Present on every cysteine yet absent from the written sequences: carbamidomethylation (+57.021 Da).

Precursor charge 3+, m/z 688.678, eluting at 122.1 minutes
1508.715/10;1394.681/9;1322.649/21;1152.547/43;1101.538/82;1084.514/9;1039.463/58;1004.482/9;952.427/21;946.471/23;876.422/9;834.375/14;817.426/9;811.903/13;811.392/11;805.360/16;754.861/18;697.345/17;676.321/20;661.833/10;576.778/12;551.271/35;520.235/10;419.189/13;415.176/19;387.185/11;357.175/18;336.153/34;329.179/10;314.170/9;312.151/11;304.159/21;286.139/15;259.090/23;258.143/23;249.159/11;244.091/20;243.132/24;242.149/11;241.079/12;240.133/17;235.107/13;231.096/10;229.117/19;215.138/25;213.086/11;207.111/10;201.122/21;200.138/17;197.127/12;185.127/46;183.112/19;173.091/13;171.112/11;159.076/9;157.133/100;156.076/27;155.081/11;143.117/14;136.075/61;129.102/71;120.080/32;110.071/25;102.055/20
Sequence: ALEEIDAGLLSFEKEDRE
Probability correct: 99%
Competing matches: nothing close
PTMs: none | Backbone bonds with an ion: 12 of 17 | Precursor neutral mass: 2063.012 Da
Labelled peaks:
304.159  y2+
419.189  y3+
676.321  y5+
805.360  y6+
952.427  y7+
1039.463  y8+
520.235  y8++
1152.547  y9+
576.778  y9++
1322.649  y11+
661.833  y11++
697.345  y12++
1508.715  y13+
754.861  y13++
185.127  b2+
314.170  b3+
157.133  a2+
242.149  internal AGL
244.091  internal DAG
357.175  internal IDAG
387.185  internal EKE
102.055  E immonium
120.080  F immonium

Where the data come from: Sample from Bacillus subtilis subsp. subtilis str. 168. Conditions of this sample: strain: 168 trp+; material: cells (intracellular proteins); extract: Lys-C digest; method: Q Exactive, HCD. Note that fragmentation was by HCD.